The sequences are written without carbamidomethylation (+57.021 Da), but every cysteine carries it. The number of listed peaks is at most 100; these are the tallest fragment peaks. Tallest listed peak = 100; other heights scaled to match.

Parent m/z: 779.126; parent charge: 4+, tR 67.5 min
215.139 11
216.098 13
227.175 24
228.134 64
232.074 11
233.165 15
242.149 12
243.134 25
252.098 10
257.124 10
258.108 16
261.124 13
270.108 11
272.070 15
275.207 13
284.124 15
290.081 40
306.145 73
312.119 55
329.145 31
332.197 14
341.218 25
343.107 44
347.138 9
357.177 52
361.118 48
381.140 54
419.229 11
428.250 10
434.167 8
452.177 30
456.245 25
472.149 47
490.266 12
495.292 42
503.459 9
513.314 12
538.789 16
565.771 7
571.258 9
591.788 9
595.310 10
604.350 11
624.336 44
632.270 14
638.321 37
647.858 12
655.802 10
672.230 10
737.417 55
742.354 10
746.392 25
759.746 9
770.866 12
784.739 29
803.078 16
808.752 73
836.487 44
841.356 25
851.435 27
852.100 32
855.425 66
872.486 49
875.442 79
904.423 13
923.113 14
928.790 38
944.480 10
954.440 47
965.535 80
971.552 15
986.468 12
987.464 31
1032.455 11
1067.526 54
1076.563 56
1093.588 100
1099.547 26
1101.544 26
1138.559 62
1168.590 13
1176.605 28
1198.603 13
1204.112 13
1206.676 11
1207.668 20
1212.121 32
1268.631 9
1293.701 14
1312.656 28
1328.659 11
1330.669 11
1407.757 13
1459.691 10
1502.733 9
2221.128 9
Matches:
1) EAECAEADSGRLSSELNSLQEVLEGYKK at M+1 (0.98)
Formula: C129H210N36O51S | Share of listed intensity explained: 36% | Bond coverage: 14 of 27
Peak identities: 275.207 (y2+); 495.292 (y4+); 624.336 (y5+); 737.417 (y6+); 836.487 (y7+); 965.535 (y8+); 1093.588 (y9+); 1206.676 (y10+); 1293.701 (y11+); 1407.757 (y12+); 746.392 (y20+++); 1176.605 (y21++); 784.739 (y21+++); 1212.121 (y22++); 851.435 (y23+++); 1076.563 (y9-NH3+); 538.789 (y9-NH3++); 312.119 (b3-H2O+); 472.149 (b4-H2O+); 672.230 (b6-H2O+); 343.107 (int. AEC-H2O); 357.177 (int. ELN); 361.118 (int. AEC); 428.250 (int. LNSL)

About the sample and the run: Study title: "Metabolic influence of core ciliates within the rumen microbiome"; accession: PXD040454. Source organism: Capra hircus. Rumen fluid bead-beaten in SDS/DTT lysis buffer, short SDS-PAGE clean-up, in-gel trypsin digestion, C18 ZipTip; nano-LC-MS/MS on Q Exactive HF, label-free quantification (FragPipe/MSFragger, IonQuant). Digestion enzyme: trypsin. Instrument for these spectra: Q Exactive HF.